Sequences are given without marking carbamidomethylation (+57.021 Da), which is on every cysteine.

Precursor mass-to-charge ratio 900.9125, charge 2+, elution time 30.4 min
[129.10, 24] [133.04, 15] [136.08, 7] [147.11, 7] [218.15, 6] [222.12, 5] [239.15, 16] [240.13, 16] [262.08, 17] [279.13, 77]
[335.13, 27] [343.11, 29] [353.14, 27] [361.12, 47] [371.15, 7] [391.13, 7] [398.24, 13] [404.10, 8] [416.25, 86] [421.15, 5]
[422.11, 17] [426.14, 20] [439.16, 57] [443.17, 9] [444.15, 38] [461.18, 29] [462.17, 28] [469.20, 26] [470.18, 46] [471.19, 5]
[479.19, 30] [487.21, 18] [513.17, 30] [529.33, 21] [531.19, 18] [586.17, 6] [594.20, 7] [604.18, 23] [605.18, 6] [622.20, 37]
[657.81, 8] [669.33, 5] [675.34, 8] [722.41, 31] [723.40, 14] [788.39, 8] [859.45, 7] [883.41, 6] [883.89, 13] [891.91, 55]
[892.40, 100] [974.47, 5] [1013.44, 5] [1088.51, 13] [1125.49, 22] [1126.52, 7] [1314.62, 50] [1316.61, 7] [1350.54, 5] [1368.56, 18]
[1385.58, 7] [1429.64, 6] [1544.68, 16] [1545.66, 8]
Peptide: QKDDPENDNSELPTAK
Match probability: 0.99
Matched intensity: 42%
Backbone bonds with an ion: 10 of 15
Measured neutral mass: 1799.810 Da
Peak labels:
129.10: y1-H2O
147.11: y1
218.15: y2
239.15: b2-H2O
240.13: b2-NH3
398.24: y4-H2O
416.25: y4
469.20: b4-H2O
470.18: b4-NH3
487.21: b4
529.33: y5
657.81: y12²⁺
859.45: y8
891.91: prec-H2O²⁺
892.40: prec-NH3²⁺
974.47: y9
1088.51: y10
1314.62: y12
1368.56: b12-NH3
1385.58: b12
1429.64: y13
1544.68: y14

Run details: Origin (species): Homo sapiens. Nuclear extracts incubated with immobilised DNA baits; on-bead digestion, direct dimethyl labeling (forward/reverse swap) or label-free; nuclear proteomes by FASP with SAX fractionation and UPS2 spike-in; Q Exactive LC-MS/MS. Sample details: strain: K562; treatment: none (nuclear proteome); extract: nuclear extract, FASP digest; method: label-free, SAX fractionation; fraction: SAX pH 8. These are HCD spectra.